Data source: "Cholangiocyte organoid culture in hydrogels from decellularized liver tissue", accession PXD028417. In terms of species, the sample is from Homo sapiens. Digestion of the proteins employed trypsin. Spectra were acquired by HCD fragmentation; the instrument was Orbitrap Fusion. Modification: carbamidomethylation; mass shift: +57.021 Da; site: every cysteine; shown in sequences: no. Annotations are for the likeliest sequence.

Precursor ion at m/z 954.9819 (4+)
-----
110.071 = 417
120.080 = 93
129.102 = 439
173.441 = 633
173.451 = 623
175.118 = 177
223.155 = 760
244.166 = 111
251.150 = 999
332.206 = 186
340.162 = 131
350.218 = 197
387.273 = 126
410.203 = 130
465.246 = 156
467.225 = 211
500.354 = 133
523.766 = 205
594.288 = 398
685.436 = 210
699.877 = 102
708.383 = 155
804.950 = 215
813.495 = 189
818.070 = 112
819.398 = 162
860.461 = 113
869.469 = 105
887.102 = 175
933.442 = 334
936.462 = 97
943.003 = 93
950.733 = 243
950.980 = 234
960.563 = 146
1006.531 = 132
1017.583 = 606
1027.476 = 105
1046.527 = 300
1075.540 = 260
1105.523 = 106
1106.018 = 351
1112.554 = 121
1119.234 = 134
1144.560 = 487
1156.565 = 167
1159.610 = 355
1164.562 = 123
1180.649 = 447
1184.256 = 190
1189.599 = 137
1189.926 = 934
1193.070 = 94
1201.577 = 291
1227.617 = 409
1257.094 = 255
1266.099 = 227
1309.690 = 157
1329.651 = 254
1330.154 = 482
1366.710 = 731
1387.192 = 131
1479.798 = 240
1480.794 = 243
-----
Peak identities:
110.071  Imm-H
120.080  Imm-F
175.118  y1
223.155  a2
251.150  b2
332.206  b3-H2O
340.162  int(PQN)
350.218  b3
387.273  y3
410.203  b7^2
465.246  b4
467.225  b8^2
500.354  y4
523.766  b9^2
594.288  b5
685.436  y6
699.877  b12-NH3^2
708.383  b12^2
813.495  y7
819.398  b7
860.461  y15-NH3^2
933.442  b8
950.733  precursor-NH3^4
950.980  precursor-NH3^4 isotope
960.563  y8
1006.531  y17^2
1017.583  y9
1046.527  b9
1156.565  y29^3
1159.610  b10
1180.649  y10
1189.599  y30^3
1193.070  y20-NH3^2
1201.577  y20^2
1257.094  y21-NH3^2
1309.690  y11
1329.651  y22^2
1330.154  y22^2 isotope
1366.710  y12
1479.798  y13
1480.794  y13 isotope
Interpretation: HLVDEPQNLIKQN(+0.98)CDQFEKLGEYGFQNALIVR 65%; alternatively HLVDEPQNLIKQNCDQ(+0.98)FEKLGEYGFQNALIVR 15%
Protein's organism: Bos taurus